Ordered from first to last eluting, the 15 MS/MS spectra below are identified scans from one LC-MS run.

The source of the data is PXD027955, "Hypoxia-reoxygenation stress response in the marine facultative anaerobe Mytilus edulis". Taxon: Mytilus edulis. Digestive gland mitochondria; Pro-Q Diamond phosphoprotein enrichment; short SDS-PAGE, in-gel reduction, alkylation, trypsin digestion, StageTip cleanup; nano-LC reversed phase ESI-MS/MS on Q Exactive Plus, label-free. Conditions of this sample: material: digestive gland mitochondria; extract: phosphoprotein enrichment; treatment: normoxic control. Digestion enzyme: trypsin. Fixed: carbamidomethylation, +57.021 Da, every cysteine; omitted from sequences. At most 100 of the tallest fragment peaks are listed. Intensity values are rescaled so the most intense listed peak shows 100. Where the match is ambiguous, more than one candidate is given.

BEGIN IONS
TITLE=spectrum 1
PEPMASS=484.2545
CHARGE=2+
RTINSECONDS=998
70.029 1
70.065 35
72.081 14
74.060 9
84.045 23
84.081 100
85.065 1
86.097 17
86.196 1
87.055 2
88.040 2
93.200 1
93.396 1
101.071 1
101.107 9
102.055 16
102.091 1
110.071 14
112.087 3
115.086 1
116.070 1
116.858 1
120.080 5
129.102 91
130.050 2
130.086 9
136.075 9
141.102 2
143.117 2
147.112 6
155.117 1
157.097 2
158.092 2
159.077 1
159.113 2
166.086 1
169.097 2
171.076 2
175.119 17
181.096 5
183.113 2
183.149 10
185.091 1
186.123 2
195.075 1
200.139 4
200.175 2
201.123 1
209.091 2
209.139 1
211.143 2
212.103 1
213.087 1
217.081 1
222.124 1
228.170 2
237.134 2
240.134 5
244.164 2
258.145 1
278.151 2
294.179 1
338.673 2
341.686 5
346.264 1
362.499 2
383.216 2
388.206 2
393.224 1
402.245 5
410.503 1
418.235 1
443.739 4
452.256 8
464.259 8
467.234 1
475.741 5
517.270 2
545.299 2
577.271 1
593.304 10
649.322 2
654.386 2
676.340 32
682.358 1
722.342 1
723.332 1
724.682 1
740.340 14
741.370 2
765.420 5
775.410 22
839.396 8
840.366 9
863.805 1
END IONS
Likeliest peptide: KVM(+15.99)EAFAR, probability 0.99
PTMs: oxidation on M3
Monoisotopic mass: 966.4957 Da
Peak annotations: immonium V 72.08 | immonium E-H2O 84.05 | immonium K-NH3 84.08 | a1 101.11 | immonium E 102.06 | immonium R-NH3 112.09 | immonium F 120.08 | y1-NH3 158.09 | y1 175.12 | a2 200.18 | b2-NH3 211.14 | b2 228.17 | y3 393.22 | precursor-CH4SO++ 452.26 | y4 464.26 | precursor-NH3++ 475.74 | y5 593.30 | y6-CH4SO 676.34 | b6 722.34 | y6 740.34 | y7-CH4SO 775.41 | y7 839.40

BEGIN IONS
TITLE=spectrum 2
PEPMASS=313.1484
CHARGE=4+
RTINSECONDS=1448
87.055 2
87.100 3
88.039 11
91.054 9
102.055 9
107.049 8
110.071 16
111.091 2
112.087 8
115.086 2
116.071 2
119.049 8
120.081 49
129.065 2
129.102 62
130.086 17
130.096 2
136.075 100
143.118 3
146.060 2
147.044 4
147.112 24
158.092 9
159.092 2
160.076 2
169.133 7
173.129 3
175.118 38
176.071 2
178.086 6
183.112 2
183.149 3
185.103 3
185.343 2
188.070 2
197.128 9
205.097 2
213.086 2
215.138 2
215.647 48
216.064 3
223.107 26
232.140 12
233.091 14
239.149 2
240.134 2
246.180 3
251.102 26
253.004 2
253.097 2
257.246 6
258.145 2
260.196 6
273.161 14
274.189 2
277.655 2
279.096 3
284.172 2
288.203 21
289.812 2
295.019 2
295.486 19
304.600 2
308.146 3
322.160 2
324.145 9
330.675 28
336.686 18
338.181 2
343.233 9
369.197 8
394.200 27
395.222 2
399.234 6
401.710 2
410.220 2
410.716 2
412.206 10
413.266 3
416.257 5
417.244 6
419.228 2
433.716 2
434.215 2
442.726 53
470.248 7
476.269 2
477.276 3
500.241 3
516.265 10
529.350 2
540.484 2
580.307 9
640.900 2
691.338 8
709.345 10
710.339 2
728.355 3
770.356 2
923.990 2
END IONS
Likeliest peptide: SYDPDRFHGR, probability 0.99
PTMs: none
Monoisotopic mass: 1248.5636 Da
Peak annotations: immonium D 88.04 | immonium H 110.07 | immonium R-NH3 112.09 | immonium F 120.08 | immonium Y 136.08 | y1-NH3 158.09 | y1 175.12 | y3++ 185.10 | internal DP 213.09 | a2 223.11 | y2 232.14 | b2-H2O 233.09 | b2 251.10 | internal YD 279.10 | y7+++ 295.49 | y5++ 336.69 | y3 369.20 | y6++ 394.20 | y7-NH3++ 434.22 | y7++ 442.73 | y8++ 500.24 | y4 516.27 | internal PDRFHG 710.34

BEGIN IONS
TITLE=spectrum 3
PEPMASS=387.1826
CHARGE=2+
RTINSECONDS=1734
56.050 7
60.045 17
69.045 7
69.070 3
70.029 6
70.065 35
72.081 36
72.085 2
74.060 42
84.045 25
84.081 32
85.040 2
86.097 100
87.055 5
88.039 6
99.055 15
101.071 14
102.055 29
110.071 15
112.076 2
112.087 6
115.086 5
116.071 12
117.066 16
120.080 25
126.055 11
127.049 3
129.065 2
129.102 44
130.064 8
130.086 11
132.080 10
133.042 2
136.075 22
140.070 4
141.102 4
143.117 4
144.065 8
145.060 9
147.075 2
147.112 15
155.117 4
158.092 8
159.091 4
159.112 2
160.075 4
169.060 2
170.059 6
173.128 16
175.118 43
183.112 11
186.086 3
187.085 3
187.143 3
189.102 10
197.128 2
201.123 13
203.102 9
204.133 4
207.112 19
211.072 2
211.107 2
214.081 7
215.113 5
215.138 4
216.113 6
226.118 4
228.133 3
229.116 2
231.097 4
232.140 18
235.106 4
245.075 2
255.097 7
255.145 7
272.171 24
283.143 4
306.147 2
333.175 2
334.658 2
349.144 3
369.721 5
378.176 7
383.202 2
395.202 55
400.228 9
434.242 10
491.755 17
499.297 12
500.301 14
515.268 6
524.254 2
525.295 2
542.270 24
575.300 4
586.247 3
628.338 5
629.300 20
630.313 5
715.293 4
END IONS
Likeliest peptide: GSSFYGR, probability 0.98
PTMs: none
Monoisotopic mass: 772.3504 Da
Peak annotations: immonium S 60.05 | immonium R-NH3 112.09 | a2 117.07 | immonium F 120.08 | b2-H2O 127.05 | immonium Y 136.08 | b2 145.06 | y1-NH3 158.09 | y1 175.12 | b3-H2O 214.08 | y2-NH3 215.11 | y2 232.14 | y5-H2O++ 306.15 | precursor-H2O++ 378.18 | y3 395.20 | y4 542.27 | y5 629.30

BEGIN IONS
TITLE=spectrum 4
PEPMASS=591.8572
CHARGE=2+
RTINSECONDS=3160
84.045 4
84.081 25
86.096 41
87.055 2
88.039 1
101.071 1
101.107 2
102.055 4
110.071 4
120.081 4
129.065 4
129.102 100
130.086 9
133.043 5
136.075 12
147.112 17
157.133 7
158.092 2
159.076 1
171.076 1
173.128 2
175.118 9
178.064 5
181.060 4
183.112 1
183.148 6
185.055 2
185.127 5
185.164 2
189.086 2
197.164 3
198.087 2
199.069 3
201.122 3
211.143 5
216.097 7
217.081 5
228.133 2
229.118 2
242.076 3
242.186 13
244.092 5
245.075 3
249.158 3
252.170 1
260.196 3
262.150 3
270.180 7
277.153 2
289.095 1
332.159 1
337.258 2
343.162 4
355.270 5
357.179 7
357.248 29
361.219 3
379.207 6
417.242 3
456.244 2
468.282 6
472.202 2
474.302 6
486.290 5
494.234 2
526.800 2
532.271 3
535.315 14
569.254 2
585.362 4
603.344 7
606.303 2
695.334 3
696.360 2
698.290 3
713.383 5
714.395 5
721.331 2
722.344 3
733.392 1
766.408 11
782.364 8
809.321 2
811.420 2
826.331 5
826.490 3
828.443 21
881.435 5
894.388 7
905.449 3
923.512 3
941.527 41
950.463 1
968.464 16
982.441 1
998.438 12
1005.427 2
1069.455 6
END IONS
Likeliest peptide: IKINEVEPIK, probability 0.99
PTMs: none
Monoisotopic mass: 1181.7020 Da
Peak annotations: immonium E-H2O 84.05 | immonium K-NH3 84.08 | immonium L/I 86.10 | immonium N 87.06 | immonium K 101.11 | immonium E 102.06 | y1-H2O 129.10 | y1-NH3 130.09 | y1 147.11 | b2 242.19 | y2 260.20 | b3-H2O 337.26 | internal NEV 343.16 | b3 355.27 | y3 357.25 | internal INEV 456.24 | y4-H2O 468.28 | internal NEVE 472.20 | y4 486.29 | y9-NH3++ 526.80 | y9++ 535.32 | y5 585.36 | y6 714.40 | y7-NH3 811.42 | y7 828.44 | b8 923.51 | y8 941.53

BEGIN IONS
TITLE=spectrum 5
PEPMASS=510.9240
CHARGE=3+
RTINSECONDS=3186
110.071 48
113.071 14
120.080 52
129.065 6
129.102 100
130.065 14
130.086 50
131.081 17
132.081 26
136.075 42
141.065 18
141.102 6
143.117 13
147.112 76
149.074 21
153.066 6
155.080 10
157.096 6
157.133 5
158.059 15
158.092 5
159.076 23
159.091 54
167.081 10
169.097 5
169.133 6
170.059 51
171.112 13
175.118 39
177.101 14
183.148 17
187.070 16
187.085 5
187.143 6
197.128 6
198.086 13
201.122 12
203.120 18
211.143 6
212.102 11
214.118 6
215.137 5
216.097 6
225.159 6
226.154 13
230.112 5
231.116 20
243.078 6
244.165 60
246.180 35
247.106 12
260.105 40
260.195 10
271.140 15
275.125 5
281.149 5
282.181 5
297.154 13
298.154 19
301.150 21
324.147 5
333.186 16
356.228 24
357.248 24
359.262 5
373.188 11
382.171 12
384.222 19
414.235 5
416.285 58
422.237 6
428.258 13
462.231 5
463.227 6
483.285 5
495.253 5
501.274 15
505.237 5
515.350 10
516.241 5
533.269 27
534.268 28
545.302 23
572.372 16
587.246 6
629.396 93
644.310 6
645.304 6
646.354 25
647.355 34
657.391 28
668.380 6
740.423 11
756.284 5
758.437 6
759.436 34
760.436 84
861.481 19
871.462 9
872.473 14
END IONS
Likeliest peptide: WKNDDGGEGGVGLVK, probability 0.99
PTMs: none
Monoisotopic mass: 1529.7474 Da
Peak annotations: y1-H2O 129.10 | y1-NH3 130.09 | y1 147.11 | b2++ 158.09 | immonium W 159.09 | internal GGV 214.12 | y2 246.18 | internal GGVG 271.14 | b2-NH3 298.15 | y3 359.26 | y4 416.29 | precursor-NH3+++ 505.24 | y5 515.35 | y6 572.37 | y7 629.40 | y8-H2O 740.42 | b7-NH3 756.28 | y8 758.44 | y10 872.47
Probably co-isolated: MQLIAEGTR [z=2] - y1 175.12 | b2 260.11 | y3 333.19 | b3 373.19 | y4 462.23 | y7 759.44

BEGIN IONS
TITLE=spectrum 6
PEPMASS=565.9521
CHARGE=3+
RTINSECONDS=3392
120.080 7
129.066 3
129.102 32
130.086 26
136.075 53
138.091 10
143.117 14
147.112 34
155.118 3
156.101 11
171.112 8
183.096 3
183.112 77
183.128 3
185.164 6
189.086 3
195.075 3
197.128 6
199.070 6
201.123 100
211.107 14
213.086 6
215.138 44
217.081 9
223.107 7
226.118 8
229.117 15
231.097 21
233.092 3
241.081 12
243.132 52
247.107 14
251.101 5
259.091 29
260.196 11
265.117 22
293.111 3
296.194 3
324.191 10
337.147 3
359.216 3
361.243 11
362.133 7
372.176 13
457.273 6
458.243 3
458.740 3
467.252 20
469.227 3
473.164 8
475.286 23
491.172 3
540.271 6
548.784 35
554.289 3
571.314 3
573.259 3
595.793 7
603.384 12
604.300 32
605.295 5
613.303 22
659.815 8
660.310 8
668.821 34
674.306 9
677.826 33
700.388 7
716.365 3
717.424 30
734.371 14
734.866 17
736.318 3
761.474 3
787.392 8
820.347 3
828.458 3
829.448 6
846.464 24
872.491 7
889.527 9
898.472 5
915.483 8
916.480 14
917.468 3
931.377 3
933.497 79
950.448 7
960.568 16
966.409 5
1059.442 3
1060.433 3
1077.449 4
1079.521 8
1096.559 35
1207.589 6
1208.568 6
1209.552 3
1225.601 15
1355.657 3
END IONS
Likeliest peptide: EVLEEYSENKNTLK, probability 0.99
PTMs: none
Monoisotopic mass: 1694.8363 Da
Peak annotations: y1-H2O 129.10 | y1-NH3 130.09 | immonium Y 136.08 | y1 147.11 | internal SE-CO 189.09 | internal TL-H2O 197.13 | internal SE-H2O 199.07 | a2 201.12 | b2-H2O 211.11 | internal TL 215.14 | internal SE 217.08 | internal YS-CO 223.11 | b2 229.12 | internal EE-CO 231.10 | internal YS-H2O 233.09 | internal EE-H2O 241.08 | internal LE 243.13 | internal YS 251.10 | internal EE 259.09 | y2 260.20 | internal EY-CO 265.12 | internal EY 293.11 | b3-H2O 324.19 | y6++ 359.22 | y3 361.24 | internal LEE 372.18 | y4-H2O 457.27 | y8-H2O++ 458.24 | y8-NH3++ 458.74 | y8++ 467.25 | y4 475.29 | y9-NH3++ 540.27 | y9++ 548.78 | y5 603.38 | y10-H2O++ 604.30 | y10++ 613.30 | y11-H2O++ 668.82 | y11++ 677.83 | y6 717.42 | y12++ 734.37 | y12++ isotope 734.87 | y7-H2O 828.46 | y7 846.46 | y8-H2O 915.48 | y8 933.50 | y9 1096.56 | y10-H2O 1207.59 | y10-NH3 1208.57 | y10 1225.60

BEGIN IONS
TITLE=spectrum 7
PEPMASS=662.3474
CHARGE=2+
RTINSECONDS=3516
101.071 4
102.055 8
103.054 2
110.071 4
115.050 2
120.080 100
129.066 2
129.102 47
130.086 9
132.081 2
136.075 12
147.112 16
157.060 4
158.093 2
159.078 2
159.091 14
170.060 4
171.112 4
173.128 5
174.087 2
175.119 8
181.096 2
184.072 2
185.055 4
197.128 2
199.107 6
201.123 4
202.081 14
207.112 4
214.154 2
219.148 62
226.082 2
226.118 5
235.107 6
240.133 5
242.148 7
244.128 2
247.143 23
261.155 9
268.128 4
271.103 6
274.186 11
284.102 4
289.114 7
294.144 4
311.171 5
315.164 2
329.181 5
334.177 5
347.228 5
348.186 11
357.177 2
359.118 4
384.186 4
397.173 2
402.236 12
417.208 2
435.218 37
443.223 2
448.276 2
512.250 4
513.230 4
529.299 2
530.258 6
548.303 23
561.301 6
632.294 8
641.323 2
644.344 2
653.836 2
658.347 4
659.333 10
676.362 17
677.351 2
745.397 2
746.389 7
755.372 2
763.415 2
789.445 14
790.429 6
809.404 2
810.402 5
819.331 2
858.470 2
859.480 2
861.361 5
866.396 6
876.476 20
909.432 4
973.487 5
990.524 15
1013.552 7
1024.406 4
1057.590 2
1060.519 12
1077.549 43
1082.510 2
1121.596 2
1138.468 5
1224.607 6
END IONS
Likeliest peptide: VFSNSLQISSNK, probability 0.99
PTMs: none
Monoisotopic mass: 1322.6830 Da
Peak annotations: immonium Q 101.07 | immonium F 120.08 | y1-H2O 129.10 | y1-NH3 130.09 | y1 147.11 | internal SL-CO 173.13 | internal SN-CO 174.09 | internal SN-H2O 184.07 | internal SL 201.12 | internal SN 202.08 | internal FS-CO 207.11 | internal LQ-CO 214.15 | a2 219.15 | internal FS 235.11 | internal LQ 242.15 | y2-NH3 244.13 | b2 247.14 | y2 261.16 | internal SNS-H2O 271.10 | internal SNS 289.11 | internal SLQ-H2O 311.17 | internal NSL 315.16 | internal SLQ 329.18 | b3 334.18 | y3 348.19 | y4-H2O 417.21 | y4 435.22 | internal NSLQ 443.22 | y5 548.30 | precursor-NH3++ 653.84 | y6-H2O 658.35 | y6-NH3 659.33 | y6 676.36 | y7 789.45 | y8-H2O 858.47 | y8 876.48 | y9-NH3 973.49 | y9 990.52 | y10-NH3 1060.52 | y10 1077.55 | y11 1224.61

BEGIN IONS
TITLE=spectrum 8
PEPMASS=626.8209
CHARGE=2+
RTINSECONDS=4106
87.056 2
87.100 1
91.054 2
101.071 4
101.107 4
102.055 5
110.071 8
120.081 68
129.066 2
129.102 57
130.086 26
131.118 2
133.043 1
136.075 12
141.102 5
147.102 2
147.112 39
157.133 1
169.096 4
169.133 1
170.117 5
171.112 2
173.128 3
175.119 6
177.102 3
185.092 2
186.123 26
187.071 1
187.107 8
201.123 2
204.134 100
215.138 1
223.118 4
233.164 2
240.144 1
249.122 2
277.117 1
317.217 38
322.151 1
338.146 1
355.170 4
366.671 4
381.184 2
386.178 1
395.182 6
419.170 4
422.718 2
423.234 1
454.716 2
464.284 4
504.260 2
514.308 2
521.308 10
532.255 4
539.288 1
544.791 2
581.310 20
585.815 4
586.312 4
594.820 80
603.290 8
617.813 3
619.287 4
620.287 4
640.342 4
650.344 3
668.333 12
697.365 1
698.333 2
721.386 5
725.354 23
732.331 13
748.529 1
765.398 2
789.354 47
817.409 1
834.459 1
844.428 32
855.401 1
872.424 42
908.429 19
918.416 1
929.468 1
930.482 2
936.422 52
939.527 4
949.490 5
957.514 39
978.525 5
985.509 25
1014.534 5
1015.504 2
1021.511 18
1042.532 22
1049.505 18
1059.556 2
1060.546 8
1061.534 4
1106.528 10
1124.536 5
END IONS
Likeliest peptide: M(+15.99)RDIAEGFLGK, probability 0.99
PTMs: oxidation on M1
Monoisotopic mass: 1251.6282 Da
Peak annotations: immonium K 101.11 | immonium E 102.06 | immonium F 120.08 | y1-H2O 129.10 | y1-NH3 130.09 | y1 147.11 | internal LG 171.11 | y2-H2O 186.12 | internal EG 187.07 | y2-NH3 187.11 | y2 204.13 | b2-CH4SO 240.14 | y3 317.22 | b3-CH4SO 355.17 | b6++ 366.67 | b7-H2O++ 386.18 | b7++ 395.18 | b3 419.17 | y4 464.28 | a4 504.26 | y5 521.31 | b4 532.26 | b5-CH4SO 539.29 | y10-NH3++ 544.79 | precursor-CH4SO++ 594.82 | b5 603.29 | precursor-H2O++ 617.81 | y6 650.34 | b6-CH4SO 668.33 | y7 721.39 | b7-CH4SO 725.35 | b6 732.33 | b7 789.35 | y8 834.46 | b8-CH4SO 872.42 | a8 908.43 | b8-H2O 918.42 | b8 936.42 | y9 949.49 | b9-CH4SO 985.51 | a9 1021.51 | b10-CH4SO 1042.53 | b9 1049.51 | b10 1106.53

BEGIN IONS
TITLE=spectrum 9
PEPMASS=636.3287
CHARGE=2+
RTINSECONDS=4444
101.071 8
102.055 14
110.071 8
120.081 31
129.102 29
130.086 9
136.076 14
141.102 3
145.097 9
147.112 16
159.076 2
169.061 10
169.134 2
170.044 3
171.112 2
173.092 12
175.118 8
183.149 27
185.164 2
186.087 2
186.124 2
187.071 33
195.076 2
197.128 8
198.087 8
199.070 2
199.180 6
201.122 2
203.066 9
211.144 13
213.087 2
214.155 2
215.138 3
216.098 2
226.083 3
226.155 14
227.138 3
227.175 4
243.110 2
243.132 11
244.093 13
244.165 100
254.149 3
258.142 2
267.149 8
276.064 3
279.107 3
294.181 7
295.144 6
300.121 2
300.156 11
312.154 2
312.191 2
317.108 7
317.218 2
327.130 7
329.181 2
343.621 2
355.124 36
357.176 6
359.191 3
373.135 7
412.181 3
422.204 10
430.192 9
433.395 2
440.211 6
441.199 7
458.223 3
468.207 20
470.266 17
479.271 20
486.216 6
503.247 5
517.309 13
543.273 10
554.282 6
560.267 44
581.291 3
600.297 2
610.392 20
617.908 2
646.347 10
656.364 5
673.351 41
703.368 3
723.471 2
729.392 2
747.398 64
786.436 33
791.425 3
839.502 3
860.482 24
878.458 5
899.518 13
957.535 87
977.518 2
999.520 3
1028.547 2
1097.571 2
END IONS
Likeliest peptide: EGGELLLGGSDPK, probability 0.99
PTMs: none
Monoisotopic mass: 1270.6405 Da
Peak annotations: a1 102.06 | y1-H2O 129.10 | y1-NH3 130.09 | y1 147.11 | a2 159.08 | b2-H2O 169.06 | b2 187.07 | a3 216.10 | b3-H2O 226.08 | y2-H2O 226.16 | y2-NH3 227.14 | b3 244.09 | y2 244.17 | internal GEL 300.16 | internal GGSD 317.11 | b4-H2O 355.12 | internal GGEL 357.18 | y3 359.19 | b4 373.14 | a5 458.22 | b5-H2O 468.21 | b5 486.22 | y5 503.25 | y6 560.27 | b6-H2O 581.29 | y7 673.35 | y8 786.44 | y9 899.52
Probably co-isolated: SDIPLTETQLR [z=2] - y1 175.12 | b2 203.07 | y4 517.31 | y5 646.35 | y6 747.40 | y7 860.48 | y8 957.54

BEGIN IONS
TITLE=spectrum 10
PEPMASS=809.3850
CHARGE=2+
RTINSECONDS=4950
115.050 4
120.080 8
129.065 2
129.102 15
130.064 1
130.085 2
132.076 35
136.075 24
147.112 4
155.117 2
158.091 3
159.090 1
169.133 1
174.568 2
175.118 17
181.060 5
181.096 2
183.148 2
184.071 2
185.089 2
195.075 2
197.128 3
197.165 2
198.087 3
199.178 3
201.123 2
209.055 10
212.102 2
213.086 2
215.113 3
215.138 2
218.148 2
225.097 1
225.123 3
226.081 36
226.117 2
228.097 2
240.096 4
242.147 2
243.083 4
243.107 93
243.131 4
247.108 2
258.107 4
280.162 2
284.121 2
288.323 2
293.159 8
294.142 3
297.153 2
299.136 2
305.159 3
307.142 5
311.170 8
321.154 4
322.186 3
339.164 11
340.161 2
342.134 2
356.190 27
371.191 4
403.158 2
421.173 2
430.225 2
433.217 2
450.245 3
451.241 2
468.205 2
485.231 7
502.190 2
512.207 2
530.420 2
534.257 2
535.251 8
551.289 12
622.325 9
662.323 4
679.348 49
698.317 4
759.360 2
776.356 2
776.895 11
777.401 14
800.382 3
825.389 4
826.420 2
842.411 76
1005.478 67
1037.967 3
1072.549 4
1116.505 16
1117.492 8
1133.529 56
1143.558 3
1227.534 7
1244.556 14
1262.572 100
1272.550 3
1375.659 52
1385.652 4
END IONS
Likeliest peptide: NQIEQYYGATGAFR, probability 0.99
PTMs: none
Monoisotopic mass: 1616.7583 Da
Peak annotations: immonium F 120.08 | internal GA 129.07 | immonium Y 136.08 | y1-NH3 158.09 | y1 175.12 | a2 215.11 | internal IE-CO 215.14 | b2-H2O 225.10 | internal IE-H2O 225.12 | b2-NH3 226.08 | internal EQ-H2O 240.10 | internal QI 242.15 | b2 243.11 | internal IE 243.13 | internal EQ 258.11 | y2-NH3 305.16 | y2 322.19 | b3-NH3 339.16 | b3 356.19 | internal QIE 371.19 | internal EQY-H2O 403.16 | internal EQY 421.17 | y4-NH3 433.22 | y4 450.25 | b4-NH3 468.21 | b4 485.23 | y5-NH3 534.26 | y5 551.29 | y6 622.33 | y7-NH3 662.32 | y7 679.35 | b6 776.36 | precursor-H2O++ 800.38 | y8-NH3 825.39 | y8 842.41 | y9 1005.48 | y10-NH3 1116.51 | y10 1133.53 | y11-H2O 1244.56 | y11 1262.57 | y12 1375.66

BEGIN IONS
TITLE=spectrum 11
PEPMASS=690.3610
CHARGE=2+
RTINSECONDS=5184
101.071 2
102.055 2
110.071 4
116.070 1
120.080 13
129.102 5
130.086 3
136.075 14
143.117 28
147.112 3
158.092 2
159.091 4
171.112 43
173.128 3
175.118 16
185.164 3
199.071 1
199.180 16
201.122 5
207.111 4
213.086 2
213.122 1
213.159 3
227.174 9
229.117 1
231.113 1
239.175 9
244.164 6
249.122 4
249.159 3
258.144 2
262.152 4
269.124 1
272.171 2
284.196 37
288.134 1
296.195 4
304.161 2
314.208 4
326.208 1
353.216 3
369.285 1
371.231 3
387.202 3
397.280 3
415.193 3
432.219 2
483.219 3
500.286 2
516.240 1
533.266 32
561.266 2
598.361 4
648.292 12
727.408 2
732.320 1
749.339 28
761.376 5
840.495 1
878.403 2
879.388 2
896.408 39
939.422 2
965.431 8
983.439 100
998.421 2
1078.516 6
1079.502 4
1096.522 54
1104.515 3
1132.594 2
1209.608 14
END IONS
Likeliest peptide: AVILSFTDTQER, probability 0.99
PTMs: none
Monoisotopic mass: 1378.7092 Da
Peak annotations: immonium Q 101.07 | immonium E 102.06 | immonium F 120.08 | a2 143.12 | y1-NH3 158.09 | b2 171.11 | internal LS-CO 173.13 | y1 175.12 | internal VI-CO 185.16 | internal IL-CO 199.18 | internal LS 201.12 | internal VI 213.16 | internal IL 227.17 | internal FT-H2O 231.11 | internal FT 249.12 | b3 284.20 | internal ILS-H2O 296.20 | y2 304.16 | internal ILS 314.21 | a4 369.29 | b4 397.28 | y3-NH3 415.19 | y3 432.22 | y8-H2O++ 483.22 | y4-NH3 516.24 | y4 533.27 | y5 648.29 | y6-NH3 732.32 | y6 749.34 | y7-H2O 878.40 | y7-NH3 879.39 | y7 896.41 | y8-H2O 965.43 | y8 983.44 | y9-H2O 1078.52 | y9-NH3 1079.50 | y9 1096.52 | y10 1209.61

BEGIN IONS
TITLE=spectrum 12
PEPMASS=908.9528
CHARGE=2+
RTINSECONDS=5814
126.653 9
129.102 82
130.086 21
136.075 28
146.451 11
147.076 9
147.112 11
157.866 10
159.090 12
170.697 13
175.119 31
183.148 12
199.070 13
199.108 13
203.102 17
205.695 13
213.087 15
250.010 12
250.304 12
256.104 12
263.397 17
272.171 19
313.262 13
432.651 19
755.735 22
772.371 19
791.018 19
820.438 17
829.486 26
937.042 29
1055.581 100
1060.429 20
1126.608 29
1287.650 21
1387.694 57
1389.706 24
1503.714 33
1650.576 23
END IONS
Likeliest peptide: KWDTCAPESVLAAVGGR, probability 0.90
PTMs: only the fixed ones
Monoisotopic mass: 1815.8938 Da
Peak annotations: immonium W 159.09 | y1 175.12 | y9 829.49 | y11 1055.58 | y12 1126.61 | y14 1387.69

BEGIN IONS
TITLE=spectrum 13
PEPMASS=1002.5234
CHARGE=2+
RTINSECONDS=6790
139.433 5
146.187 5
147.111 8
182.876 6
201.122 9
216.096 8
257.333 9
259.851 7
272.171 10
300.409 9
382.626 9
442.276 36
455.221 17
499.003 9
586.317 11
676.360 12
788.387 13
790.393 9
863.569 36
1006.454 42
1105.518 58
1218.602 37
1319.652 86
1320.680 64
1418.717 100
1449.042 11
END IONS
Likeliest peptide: SLNTGIVTLVNYGDDVAPR, probability 0.90
PTMs: none
Monoisotopic mass: 2003.0324 Da
Peak annotations: b2 201.12 | internal NT 216.10 | y2 272.17 | y4 442.28 | b5-H2O 455.22 | b6 586.32 | y9 1006.45 | y10 1105.52 | y11 1218.60 | y12 1319.65 | y13 1418.72

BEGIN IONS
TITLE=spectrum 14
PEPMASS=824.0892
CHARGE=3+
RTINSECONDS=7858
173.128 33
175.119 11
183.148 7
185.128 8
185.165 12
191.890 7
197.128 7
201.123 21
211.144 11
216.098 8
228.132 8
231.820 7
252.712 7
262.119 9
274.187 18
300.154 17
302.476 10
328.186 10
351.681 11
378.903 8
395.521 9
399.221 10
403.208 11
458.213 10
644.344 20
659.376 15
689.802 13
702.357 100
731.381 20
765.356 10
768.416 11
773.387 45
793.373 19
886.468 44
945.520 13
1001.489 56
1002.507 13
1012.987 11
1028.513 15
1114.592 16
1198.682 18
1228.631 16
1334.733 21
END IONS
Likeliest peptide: CTVSQIEPLLTNLDLEQINNR, probability 0.90
PTMs: only the fixed ones
Monoisotopic mass: 2469.2533 Da
Peak annotations: y1 175.12 | y3 403.21 | y5 644.34 | y6 773.39 | y7 886.47 | y8 1001.49 | b9 1028.51 | y9 1114.59 | y10 1228.63

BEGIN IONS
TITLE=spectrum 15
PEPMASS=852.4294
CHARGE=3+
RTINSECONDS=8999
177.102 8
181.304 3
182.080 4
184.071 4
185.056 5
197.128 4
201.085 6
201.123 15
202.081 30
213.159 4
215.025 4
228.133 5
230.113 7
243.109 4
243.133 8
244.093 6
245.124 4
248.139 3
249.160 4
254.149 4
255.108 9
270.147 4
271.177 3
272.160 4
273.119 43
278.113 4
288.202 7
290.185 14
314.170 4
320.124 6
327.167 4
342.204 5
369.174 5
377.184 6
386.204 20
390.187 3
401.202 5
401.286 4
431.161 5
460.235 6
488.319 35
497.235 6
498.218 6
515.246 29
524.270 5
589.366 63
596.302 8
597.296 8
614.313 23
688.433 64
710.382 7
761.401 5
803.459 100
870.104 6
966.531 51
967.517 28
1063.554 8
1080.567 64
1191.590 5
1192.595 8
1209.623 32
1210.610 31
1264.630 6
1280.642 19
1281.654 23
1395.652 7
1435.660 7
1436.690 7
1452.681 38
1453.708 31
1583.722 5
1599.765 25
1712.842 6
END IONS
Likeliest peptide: NSALEVLTQFGDAENYDVTSLLR, probability 0.99
PTMs: none
Monoisotopic mass: 2554.2551 Da
Peak annotations: b2-H2O 184.07 | b2-NH3 185.06 | internal AE 201.09 | internal VT 201.12 | b2 202.08 | internal VL 213.16 | internal TQ 230.11 | internal LE 243.13 | internal EN 244.09 | a3 245.12 | internal SAL-H2O 254.15 | b3-H2O 255.11 | y2-NH3 271.18 | internal SAL 272.16 | b3 273.12 | internal NY 278.11 | y2 288.20 | internal ALE 314.17 | internal FGD 320.12 | internal LEV 342.20 | b4-NH3 369.17 | internal TQF 377.18 | b4 386.20 | internal SALE 401.20 | y3 401.29 | y4 488.32 | b5-H2O 497.24 | b5-NH3 498.22 | b5 515.25 | y5 589.37 | b6-H2O 596.30 | b6 614.31 | y6 688.43 | y7 803.46 | y8 966.53 | y9 1080.57 | y10-H2O 1191.59 | y10-NH3 1192.60 | y10 1209.62 | y11 1280.64 | y11 isotope 1281.65 | y13-NH3 1435.66 | y13 1452.68 | y14 1599.77